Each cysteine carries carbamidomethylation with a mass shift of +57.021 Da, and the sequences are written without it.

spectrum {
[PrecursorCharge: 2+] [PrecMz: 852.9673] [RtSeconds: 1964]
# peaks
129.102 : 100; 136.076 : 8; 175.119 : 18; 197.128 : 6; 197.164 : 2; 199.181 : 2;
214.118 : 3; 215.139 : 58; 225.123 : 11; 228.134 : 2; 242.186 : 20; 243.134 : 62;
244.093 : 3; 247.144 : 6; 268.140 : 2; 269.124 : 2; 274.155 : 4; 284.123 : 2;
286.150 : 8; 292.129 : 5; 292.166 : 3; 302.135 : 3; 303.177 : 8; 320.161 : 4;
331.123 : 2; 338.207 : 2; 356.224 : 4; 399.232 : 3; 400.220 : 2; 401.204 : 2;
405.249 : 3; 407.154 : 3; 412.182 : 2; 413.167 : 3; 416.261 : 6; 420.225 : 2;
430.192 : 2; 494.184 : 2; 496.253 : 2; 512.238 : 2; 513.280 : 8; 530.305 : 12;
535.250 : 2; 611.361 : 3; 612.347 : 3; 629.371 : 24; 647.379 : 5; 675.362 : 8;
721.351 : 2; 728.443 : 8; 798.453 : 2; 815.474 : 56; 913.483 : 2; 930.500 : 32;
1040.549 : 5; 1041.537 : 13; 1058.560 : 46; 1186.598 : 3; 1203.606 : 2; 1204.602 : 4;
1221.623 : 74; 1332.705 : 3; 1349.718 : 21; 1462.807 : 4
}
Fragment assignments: y1 +R (175.119), y2 +Q (303.177), y3 +I (416.261), y4 +N (530.305), y5 +V (629.371), y6 +V (728.443), y7 +S (815.474), y8 +D (930.500), y9 +Q (1058.560), y10 +Y (1221.623), y11 +K (1349.718), y11^2 (675.362), y12 +I (1462.807), b2 +EL (243.134), b5 +IKY (647.379), y2-NH3 (286.150), y3-NH3 (399.232), y4-NH3 (513.280), y5-NH3 (612.347), y7-NH3 (798.453), y8-NH3 (913.483), y9-H2O (1040.549), y9-NH3 (1041.537), y10-H2O (1203.606), y10-NH3 (1204.602), b2-H2O (225.123), b3-H2O (338.207), a2 (215.139), int VN (214.118), int NI (228.134), int IK (242.186), int QD (244.093), int DSV-H2O (284.123), int YQ (292.129), int KY (292.166), int DSV (302.135), int QDS (331.123), int SVVN (400.220), int DSVV (401.204), int IKY (405.249), int YQD (407.154), int KYQ (420.225), int QDSV (430.192), int KYQD (535.250), immonium Y (136.076)
Call: ELIKYQDSVVNIQR
Assignment confidence: 99%
Close rivals: nothing close
PTMs: none; Theoretical neutral mass: 1703.9206 Da; Precursor error: -0.3 ppm; Explained intensity: 79%; Bond coverage: 12 of 13

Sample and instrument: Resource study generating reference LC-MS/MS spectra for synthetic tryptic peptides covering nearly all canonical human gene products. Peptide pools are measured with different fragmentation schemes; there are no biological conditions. Conditions of this sample: run type: standard. Dissociation method: HCD. The sample consists of synthetic peptides.